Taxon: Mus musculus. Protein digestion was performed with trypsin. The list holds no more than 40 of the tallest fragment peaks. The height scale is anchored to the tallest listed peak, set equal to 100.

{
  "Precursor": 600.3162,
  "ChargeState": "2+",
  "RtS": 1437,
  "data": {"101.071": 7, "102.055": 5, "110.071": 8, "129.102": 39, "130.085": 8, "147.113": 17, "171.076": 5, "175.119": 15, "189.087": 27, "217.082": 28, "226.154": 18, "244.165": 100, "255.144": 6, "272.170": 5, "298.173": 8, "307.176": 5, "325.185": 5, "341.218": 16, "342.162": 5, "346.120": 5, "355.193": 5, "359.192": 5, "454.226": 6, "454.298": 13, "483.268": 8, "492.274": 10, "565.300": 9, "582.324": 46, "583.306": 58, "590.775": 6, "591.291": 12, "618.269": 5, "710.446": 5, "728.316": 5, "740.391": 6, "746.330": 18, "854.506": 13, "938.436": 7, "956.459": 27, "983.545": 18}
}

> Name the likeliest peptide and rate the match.
SEEGSKQPLPK - 0.99

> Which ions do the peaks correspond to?
imm Q 101.07; imm E 102.06; y1-H2O 129.10; y1-NH3 130.09; y1 147.11; a2 189.09; b2 217.08; y2-H2O 226.15; y2 244.17; b3 346.12; y4 454.30; y9-H2O 2+ 483.27; y9 2+ 492.27; b6 618.27; y6 710.45; b7-H2O 728.32; b7 746.33; y8 854.51; b9-H2O 938.44; b9 956.46; y9 983.55

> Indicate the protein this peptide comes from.
Tyrosine-protein kinase HCK (Hck, P08103), residues 345 to 355.

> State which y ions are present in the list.
y1, y2, y4, y6, y8 and y9.

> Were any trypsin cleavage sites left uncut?
Missed sites: 1, after K6.

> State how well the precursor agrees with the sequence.
Theoretical m/z = 600.3170, thus error = -1.3 ppm.